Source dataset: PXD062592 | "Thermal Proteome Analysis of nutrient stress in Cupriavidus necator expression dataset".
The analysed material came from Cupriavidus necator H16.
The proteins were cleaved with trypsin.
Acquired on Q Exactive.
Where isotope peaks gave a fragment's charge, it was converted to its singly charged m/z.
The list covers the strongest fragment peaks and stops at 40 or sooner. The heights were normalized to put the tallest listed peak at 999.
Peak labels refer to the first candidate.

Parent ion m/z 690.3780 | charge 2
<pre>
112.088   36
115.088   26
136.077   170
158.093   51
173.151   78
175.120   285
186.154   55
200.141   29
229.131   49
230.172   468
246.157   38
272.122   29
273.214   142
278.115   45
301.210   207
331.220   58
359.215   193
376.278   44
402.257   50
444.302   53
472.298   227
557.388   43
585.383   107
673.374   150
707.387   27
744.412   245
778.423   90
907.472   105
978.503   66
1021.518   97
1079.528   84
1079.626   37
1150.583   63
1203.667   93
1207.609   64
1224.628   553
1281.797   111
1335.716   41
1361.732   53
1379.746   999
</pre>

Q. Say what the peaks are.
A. y1 (175.12), y2 (246.16), y6 (707.39), y7 (778.42), y9 (978.50), b1 (301.21), b2 (402.26), b5 (673.37), b6 (744.41), b7 (907.47), b8 (1021.52), y1-NH3 (158.09), y2-NH3 (229.13), a1 (273.21), precursor (1379.75), immonium R-NH3 (112.09), immonium Y (136.08), cleaved tag (230.17)

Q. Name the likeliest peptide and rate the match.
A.
- [+229.1629]-ATAEAAYNIAR	near certain

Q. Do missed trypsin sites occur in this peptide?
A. No, none.

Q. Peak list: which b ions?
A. b1, b2, b5, b6, b7 and b8.